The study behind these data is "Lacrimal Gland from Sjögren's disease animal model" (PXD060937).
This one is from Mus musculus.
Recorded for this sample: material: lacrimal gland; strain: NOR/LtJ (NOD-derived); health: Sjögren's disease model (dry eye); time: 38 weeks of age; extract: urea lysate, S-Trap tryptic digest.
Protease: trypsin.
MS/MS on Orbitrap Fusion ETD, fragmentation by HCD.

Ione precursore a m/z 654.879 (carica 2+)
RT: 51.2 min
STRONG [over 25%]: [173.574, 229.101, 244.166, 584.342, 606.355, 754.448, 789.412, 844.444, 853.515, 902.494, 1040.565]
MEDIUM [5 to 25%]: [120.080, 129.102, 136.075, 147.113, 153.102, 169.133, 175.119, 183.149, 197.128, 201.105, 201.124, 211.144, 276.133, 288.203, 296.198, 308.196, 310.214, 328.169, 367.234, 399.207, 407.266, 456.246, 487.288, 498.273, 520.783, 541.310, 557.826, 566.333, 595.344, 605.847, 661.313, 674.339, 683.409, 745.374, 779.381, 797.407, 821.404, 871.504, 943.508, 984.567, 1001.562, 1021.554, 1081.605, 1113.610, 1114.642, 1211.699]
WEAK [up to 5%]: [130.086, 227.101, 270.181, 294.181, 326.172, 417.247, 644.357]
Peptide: PPLVIKEDEIR - almost certain, 99%
Matched intensity: 25%; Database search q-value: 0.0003; Source protein: Ornithine aminotransferase, mitochondrial (Oat, P29758); Position in protein: 416-426; Protein's organism: Mus musculus; Measured neutral mass: 1307.743 Da
Explained peaks: y6 at 789.412; y7 at 902.494; y10++ at 606.355; y8 at 1001.562; y2 at 288.203; y10 at 1211.699; y1 at 175.119; y9 at 1114.642; b4 at 407.266; y5 at 661.313; internal-PLV at 310.214; b3 at 308.196; y9++ at 557.826; b9 at 1021.554; y3 at 417.247